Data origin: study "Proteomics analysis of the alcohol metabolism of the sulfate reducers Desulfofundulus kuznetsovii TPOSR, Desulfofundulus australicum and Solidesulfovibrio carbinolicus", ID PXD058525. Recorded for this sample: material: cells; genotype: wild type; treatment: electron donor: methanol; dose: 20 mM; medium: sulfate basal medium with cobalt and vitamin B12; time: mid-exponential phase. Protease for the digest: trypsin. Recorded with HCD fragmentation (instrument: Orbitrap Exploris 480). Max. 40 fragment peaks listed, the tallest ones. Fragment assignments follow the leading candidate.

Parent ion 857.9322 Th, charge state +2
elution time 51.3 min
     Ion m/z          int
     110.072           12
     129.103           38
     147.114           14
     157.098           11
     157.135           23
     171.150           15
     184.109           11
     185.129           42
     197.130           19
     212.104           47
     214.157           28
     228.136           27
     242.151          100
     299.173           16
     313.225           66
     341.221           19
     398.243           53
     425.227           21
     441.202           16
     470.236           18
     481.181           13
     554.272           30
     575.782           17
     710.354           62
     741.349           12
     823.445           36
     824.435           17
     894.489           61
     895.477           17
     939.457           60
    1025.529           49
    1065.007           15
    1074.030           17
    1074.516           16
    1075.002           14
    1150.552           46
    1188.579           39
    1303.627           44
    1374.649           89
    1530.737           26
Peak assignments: y1 +K 147.114 | y3 +MF 425.227 | y4 +E 554.272 | y6 +GV 710.354 | y7 +L 823.445 | y8 +A 894.489 | y9 +M 1025.529 | y10 +Y 1188.579 | y11 +D 1303.627 | y12 +A 1374.649 | y14 +GV 1530.737 | b2 +IA 185.129 | b3 +G 242.151 | b4 +V 341.221 | y1-H2O 129.103 | a2 157.135 | a3 214.157 | a4 313.225 | int. GV 157.098 | int. AGV 228.136 | int. AGVA 299.173 | int. ADYM 481.181
Rank 1: IAGVADYMALGVEMFK (confidence 99%)
PTMs: none
Chemical formula: C78H123N17O22S2
Precursor error: +1.7 ppm
Share of listed intensity explained: 67%
Bonds covered: 12 of 15
From protein: inorganic diphosphatase (C3Y92_11915, A0A4P6HRG7)
Neutral mass: 1713.850 Da